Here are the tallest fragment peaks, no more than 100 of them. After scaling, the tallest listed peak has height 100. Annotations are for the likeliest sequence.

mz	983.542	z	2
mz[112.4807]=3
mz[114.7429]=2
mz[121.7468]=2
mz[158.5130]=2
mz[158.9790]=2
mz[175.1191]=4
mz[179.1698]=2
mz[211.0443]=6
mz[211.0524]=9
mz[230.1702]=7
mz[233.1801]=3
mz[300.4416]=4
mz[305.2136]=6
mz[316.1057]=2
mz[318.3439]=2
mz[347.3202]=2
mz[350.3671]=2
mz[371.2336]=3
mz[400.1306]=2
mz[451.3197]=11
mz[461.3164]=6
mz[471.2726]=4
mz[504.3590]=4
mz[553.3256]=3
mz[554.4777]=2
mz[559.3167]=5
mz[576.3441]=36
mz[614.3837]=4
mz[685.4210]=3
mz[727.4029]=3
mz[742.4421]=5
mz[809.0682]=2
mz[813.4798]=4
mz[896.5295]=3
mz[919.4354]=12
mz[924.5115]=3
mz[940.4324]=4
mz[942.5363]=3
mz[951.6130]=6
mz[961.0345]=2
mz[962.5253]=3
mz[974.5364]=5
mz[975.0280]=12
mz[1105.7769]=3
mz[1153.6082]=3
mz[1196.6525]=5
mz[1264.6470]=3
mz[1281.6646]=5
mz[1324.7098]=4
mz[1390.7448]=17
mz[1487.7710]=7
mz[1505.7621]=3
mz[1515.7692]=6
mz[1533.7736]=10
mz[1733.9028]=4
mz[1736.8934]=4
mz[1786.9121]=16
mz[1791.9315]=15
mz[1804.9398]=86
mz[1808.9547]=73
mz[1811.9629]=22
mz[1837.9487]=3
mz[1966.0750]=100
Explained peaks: {"451.3197": "y1", "614.3837": "y2", "685.4210": "y3", "742.4421": "y4", "813.4798": "y5", "471.2726": "y6 2+", "1390.7448": "y11", "1505.7621": "y12", "461.3164": "b1", "576.3441": "b2", "1153.6082": "b8", "1281.6646": "b10", "1515.7692": "b12", "924.5115": "y6-NH3", "1487.7710": "y12-H2O", "559.3167": "b2-NH3", "727.4029": "b4-NH3", "1264.6470": "b10-NH3", "974.5364": "parent-H2O 2+", "975.0280": "parent-NH3 2+", "1966.0750": "parent", "305.2136": "whole tag"}
Call: [+304.2071]-RDPAGHSQAGAYK[+304.2071] [0.99]
Modified residues: a TMTpro tag on the N-terminus and a TMTpro tag on K13; Elemental formula: C73[13C]14H138N22[15N]4O25; Theoretical neutral mass: 1965.0678 Da; Explained intensity: 42%; Cleavages seen: 8 of 12; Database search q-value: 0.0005; Measured neutral mass: 1965.069 Da; Order not fixed by the main ion series: P3-S7

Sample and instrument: Sample origin: Homo sapiens. Heart tissue reduced/alkylated (TCEP, chloroacetamide), SP3 Lys-C/trypsin digestion, TiO2 then Fe-NTA phosphopeptide enrichment, TMTpro labelling, high-pH reversed-phase fractionation into 12 fractions, nanoLC C18 on Q Exactive HF-X, DDA top15 HCD. Proteolysis: trypsin. Spectra from Q Exactive HF-X. The peak lists were processed by MaxQuant, which moves fragments of known charge to their 1+ m/z.